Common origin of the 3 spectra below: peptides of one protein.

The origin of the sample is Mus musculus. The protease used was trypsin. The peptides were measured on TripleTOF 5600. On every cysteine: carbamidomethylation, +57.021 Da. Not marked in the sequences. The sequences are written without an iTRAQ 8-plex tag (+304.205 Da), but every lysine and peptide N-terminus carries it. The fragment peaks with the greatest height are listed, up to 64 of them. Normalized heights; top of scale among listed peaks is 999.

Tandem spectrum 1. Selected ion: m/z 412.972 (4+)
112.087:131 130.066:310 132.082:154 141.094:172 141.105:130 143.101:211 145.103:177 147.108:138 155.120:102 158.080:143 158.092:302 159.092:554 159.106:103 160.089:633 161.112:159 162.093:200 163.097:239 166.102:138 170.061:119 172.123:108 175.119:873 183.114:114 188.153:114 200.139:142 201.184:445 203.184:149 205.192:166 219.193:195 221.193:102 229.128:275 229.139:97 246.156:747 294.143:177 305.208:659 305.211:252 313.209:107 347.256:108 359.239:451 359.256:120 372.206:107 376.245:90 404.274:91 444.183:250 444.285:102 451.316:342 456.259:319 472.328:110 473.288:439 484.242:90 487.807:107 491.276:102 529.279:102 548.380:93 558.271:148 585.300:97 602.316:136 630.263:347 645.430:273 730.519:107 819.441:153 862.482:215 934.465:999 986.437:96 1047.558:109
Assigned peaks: imm(R-NH3) 112.087, y1-NH3 158.092, imm(W) 159.092, y1 175.119, y2-NH3 229.128, y2 246.156, intact tag 305.211, y3 359.239, internal GRDD 444.183, y4-NH3 456.259, y4 473.288, y5-NH3 585.300, y5 602.316, b4 819.441, b5 934.465, b6 1047.558
Best match: WGRDDIENIAR
Assignment confidence: almost certain

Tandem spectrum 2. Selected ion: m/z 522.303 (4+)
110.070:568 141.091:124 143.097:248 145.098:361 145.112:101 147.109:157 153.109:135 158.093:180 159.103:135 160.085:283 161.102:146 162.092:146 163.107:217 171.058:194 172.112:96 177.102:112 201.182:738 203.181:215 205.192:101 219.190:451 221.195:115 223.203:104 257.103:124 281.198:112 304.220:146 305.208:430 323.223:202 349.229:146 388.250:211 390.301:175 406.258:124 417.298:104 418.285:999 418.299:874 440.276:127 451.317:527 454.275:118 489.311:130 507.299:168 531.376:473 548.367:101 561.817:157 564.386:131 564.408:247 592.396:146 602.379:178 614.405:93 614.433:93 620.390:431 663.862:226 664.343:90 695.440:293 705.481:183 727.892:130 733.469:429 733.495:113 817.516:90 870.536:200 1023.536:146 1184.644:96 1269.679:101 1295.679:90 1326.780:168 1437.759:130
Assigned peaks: y1-NH3 158.093, a1 390.301, b1 418.299, y4++ 454.275, b2 531.376, y6++ 561.817, y8++ 663.862, y9++ 727.892, b5 817.516, y7 1269.679, y9-NH3 1437.759
Best match: LLTQGFTNWNKR
Assignment confidence: almost certain

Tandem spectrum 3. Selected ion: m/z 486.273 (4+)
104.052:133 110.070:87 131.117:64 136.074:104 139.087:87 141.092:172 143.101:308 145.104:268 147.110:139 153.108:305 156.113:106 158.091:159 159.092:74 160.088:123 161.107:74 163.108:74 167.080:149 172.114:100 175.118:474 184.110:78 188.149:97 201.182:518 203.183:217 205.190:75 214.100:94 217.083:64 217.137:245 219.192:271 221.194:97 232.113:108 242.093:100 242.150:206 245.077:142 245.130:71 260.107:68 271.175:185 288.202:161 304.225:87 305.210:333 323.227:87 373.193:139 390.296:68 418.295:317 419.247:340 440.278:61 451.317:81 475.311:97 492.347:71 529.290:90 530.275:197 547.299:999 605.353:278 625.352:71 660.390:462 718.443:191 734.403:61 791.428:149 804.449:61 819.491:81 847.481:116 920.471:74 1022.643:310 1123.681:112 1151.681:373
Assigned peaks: imm(M) 104.052, y1-NH3 158.091, y1 175.118, internal DE-CO 217.083, internal ML-CO 217.137, internal QM-CO 232.113, internal LQ 242.150, internal DE 245.077, internal ML 245.130, internal QM 260.107, y2-NH3 271.175, y2 288.202, intact tag 305.210, a1 390.296, b1 418.295, y3 419.247, b2 475.311, y4-H2O 529.290, y4-NH3 530.275, y4 547.299, internal GKD 605.353, y5 660.390, y9++ 734.403, y6 791.428, y7 920.471, b4 1022.643, b5 1151.681
Best match: IGKDEMLQMIR
Assignment confidence: highly likely

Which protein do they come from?
SWI/SNF-related matrix-associated actin-dependent regulator of chromatin subfamily A member 5 (Smarca5, Q91ZW3).

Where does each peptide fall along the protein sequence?
IGKDEMLQMIR (644-654), LLTQGFTNWNKR (836-847), WGRDDIENIAR (859-869).

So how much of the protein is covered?
covered=34; length=1051 residues; coverage=3%